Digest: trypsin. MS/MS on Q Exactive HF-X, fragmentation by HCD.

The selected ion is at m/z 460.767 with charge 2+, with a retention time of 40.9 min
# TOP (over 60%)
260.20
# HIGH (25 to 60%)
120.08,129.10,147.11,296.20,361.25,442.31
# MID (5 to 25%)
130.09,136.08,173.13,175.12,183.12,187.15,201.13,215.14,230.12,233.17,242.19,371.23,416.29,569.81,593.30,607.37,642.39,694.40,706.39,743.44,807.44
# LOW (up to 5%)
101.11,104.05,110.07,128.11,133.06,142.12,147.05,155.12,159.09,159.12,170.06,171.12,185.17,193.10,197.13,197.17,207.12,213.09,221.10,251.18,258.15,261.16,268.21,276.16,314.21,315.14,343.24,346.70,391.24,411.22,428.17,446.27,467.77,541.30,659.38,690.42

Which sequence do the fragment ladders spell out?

The 2+ precursor at m/z 460.767 corresponds to a neutral mass of 919.519 Da.

With water plus a proton (19.018) as the starting point, the y ladder from the C-terminus reads:
y1 147.11: +128.09 = K
y2 276.16: +129.05 = E
y4 446.27: +170.11 = a gap that could be A + V, or G + L/I
y5 593.30: +147.03 = M(+15.99)
y6 706.39: +113.09 = L/I
y7 807.44: +101.05 = T
What remains between the final y ion and the whole peptide (MH+)? 113.09 = L/I

So far the sequence reads LTLM(+15.99){170.11}EK, with masses in place of the unread parts. L stands for leucine or isoleucine, which have the same mass.

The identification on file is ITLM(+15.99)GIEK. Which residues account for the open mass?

- GI: calculated 170.106, observed 170.11
Peptide mass: 919.505 Da (calculated).

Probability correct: 99%
Peak identities:
ion	m/z
y1	147.11
y2	276.16
y4	446.27
y5	593.30
y6	706.39
y7	807.44
b2	215.14
y1-H2O	129.10
y1-NH3	130.09
y2-H2O	258.15
y3-H2O	371.23
y6-CH4SO	642.39
y7-CH4SO	743.44
b2-H2O	197.13
a2	187.15
immonium K	101.11
immonium M	104.05